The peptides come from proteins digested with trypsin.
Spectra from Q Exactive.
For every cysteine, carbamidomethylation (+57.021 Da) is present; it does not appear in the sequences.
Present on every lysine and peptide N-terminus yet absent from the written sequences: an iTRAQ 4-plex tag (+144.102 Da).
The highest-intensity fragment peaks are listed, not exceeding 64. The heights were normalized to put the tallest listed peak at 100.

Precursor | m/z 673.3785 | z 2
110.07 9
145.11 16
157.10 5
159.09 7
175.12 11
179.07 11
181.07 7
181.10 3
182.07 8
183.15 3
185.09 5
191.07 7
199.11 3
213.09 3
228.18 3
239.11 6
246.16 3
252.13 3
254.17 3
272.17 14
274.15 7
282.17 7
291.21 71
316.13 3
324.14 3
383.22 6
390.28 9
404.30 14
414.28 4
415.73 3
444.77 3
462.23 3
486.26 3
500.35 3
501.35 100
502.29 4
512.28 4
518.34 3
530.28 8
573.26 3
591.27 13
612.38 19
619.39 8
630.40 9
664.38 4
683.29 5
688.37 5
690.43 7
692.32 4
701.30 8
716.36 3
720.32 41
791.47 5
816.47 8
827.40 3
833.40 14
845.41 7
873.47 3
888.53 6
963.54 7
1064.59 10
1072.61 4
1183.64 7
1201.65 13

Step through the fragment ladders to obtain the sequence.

At charge 2+, a precursor m/z of 673.3785 gives a neutral mass of 1344.742 Da.

y ladder (C-terminus first), start = water + proton (19.018):
y1 291.21: +272.19 = K(+144.10)
y2 404.30: +113.09 = L/I
y3 501.35: +97.05 = P
y4 630.40: +129.05 = E
y5 816.47: +186.07 = W
y6 963.54: +147.07 = F
y7 1064.59: +101.05 = T
End of the y ladder to MH+: 281.16 = H with the terminal +144.10

For the b series, read from the N-terminus and start from a proton (1.007):
b1 282.17: +281.16 = H with the terminal +144.10
b2 383.22: +101.05 = T
b3 530.28: +147.06 = F
b4 716.36: +186.08 = W
b5 845.41: +129.05 = E
Whole peptide (MH+, less water) minus the last b ion: 482.33 = a stretch of undetermined residues

The sequence assigned to this spectrum is HTFWEPIK, and its computed mass is 1344.743 Da. The steps do not tell L from I, so the letters chosen there are not shown by the ladders.

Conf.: 0.99
Labelled peaks:
501.35 y3
291.21 y1
612.38 y4-H2O
145.11 intact tag
404.30 y2
1064.59 y7
110.07 imm. H
630.40 y4
816.47 y5
530.28 b3
963.54 y6
282.17 b1
159.09 imm. W
845.41 b5
383.22 b2
688.37 a4
664.38 precursor-H2O++
512.28 b3-H2O
502.29 a3
827.40 b5-H2O
716.36 b4
316.13 internal-WE
254.17 a1